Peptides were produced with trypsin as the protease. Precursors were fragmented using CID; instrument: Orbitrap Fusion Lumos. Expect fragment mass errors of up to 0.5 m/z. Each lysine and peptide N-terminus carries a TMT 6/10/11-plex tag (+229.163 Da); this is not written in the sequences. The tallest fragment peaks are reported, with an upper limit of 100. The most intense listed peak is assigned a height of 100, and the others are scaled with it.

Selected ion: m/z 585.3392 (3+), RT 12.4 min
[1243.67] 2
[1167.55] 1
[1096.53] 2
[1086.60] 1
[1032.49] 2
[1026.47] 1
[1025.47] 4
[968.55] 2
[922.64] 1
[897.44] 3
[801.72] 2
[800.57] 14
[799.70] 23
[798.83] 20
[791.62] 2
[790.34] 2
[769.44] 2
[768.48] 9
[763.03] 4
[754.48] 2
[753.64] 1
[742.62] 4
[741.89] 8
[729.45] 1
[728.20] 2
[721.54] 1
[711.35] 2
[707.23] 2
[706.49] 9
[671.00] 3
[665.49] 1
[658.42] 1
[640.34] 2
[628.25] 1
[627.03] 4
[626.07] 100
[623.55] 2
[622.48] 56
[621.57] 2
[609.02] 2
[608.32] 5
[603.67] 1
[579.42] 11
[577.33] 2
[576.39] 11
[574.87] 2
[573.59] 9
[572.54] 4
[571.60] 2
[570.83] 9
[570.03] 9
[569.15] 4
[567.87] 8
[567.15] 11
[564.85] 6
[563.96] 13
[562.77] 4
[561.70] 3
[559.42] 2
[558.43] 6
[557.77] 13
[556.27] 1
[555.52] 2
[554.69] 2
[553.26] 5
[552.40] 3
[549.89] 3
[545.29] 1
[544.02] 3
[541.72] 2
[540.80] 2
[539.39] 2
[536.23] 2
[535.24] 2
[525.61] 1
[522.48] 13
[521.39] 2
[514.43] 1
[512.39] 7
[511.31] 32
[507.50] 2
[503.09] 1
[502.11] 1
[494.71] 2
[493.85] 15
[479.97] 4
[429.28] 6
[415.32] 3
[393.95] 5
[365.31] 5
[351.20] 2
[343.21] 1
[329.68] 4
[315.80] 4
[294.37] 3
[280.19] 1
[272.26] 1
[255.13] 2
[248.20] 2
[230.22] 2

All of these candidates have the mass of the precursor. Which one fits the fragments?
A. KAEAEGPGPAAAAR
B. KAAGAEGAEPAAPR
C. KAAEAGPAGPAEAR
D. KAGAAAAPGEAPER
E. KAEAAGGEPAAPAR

Answer: B (KAAGAEGAEPAAPR).

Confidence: 99%
Assigned peaks: 493.85 [b6^2+], 511.31 [y5], 512.39 [y5 13C], 522.48 [b7^2+], 557.77 [b8^2+], 579.42 [prec-H2O^3+], 622.48 [b9^2+], 640.34 [y6], 671.00 [b10^2+], 706.49 [b11^2+], 741.89 [b12^2+], 768.48 [y8 or b4-H2O], 897.44 [y9], 1025.47 [y11], 1026.47 [y11 13C]